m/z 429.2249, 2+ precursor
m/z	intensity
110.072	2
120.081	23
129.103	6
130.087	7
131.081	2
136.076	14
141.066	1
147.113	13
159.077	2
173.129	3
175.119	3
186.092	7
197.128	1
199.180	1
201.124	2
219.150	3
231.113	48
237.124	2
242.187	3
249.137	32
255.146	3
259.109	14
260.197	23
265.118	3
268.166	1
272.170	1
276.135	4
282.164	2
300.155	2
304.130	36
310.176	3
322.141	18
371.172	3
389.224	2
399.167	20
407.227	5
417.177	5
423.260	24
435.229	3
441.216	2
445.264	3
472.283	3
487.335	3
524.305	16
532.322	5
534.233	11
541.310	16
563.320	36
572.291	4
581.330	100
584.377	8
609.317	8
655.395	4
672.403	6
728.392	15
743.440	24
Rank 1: EFGTYIK [high, 99%]
Modifications: none
Chemical formula: C41H60N8O12
Monoisotopic mass: 856.4331 Da
Explained intensity: 60%
Bonds covered: 6 of 6
Protein's organism: Toxoplasma gondii
Order not fixed by the main ion series: none
Peaks accounted for: {"120.081": "imm F", "129.103": "y1-H2O", "130.087": "y1-NH3", "131.081": "int(GT-CO)", "136.076": "imm Y", "141.066": "int(GT-H2O)", "147.113": "y1", "159.077": "int(GT)", "237.124": "int(TY-CO)", "242.187": "y2-H2O", "259.109": "b2-H2O", "260.197": "y2", "265.118": "int(TY)", "282.164": "y5-H2O(2+)", "304.130": "int(GTY-H2O)", "322.141": "int(GTY)", "417.177": "b4-H2O", "423.260": "y3", "524.305": "y4", "563.320": "y5-H2O", "581.330": "y5", "728.392": "y6"}

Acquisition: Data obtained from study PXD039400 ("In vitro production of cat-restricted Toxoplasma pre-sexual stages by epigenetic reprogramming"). Species in the dataset: Homo sapiens and Toxoplasma gondii RH. Conditions of this sample: strain: RH AP2XII-1 mAID / AP2XI-2 mAID; material: infected human foreskin fibroblast cells; genotype: AP2XII-1 and AP2XI-2 conditional double knockdown (auxin-inducible degron); treatment: indole-3-acetic acid (AP2 depletion); time: 48 h; medium: DMEM with 10% fetal bovine serum. The protease here was trypsin. Source instrument: Q Exactive HF.